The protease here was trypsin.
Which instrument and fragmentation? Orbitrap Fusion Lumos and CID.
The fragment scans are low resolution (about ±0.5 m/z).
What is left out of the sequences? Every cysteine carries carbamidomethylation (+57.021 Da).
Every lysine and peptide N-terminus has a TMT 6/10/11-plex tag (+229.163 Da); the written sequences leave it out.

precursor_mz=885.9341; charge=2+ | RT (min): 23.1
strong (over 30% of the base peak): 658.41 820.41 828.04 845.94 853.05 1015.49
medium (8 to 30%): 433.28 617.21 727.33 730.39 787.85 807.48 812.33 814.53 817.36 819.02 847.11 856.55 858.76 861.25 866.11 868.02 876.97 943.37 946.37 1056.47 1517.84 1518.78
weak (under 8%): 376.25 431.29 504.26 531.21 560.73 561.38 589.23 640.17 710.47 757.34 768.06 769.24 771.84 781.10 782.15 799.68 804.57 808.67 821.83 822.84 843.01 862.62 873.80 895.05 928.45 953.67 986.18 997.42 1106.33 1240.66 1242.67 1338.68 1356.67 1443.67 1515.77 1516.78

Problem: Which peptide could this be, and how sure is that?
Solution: SNGELSES(ph)PGAGK (prob. 99%)

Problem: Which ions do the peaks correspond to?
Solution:
376.25 y1
431.29 b2
433.28 y2
504.26 y3
561.38 y4
589.23 a4
617.21 b4
658.41 y5
727.33 y6-H3PO4
730.39 b5
817.36 b6
856.55 y7-H3PO4
876.97 precursor-H2O++
928.45 b7-H2O
943.37 y8-H3PO4
946.37 b7
1015.49 b8-H3PO4
1056.47 y9-H3PO4
1240.66 b11-H3PO4
1242.67 y11-H3PO4
1338.68 b11
1356.67 y12-H3PO4

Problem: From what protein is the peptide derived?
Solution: Nucleosome-remodeling factor subunit BPTF (BPTF, Q12830), residues 756 to 768.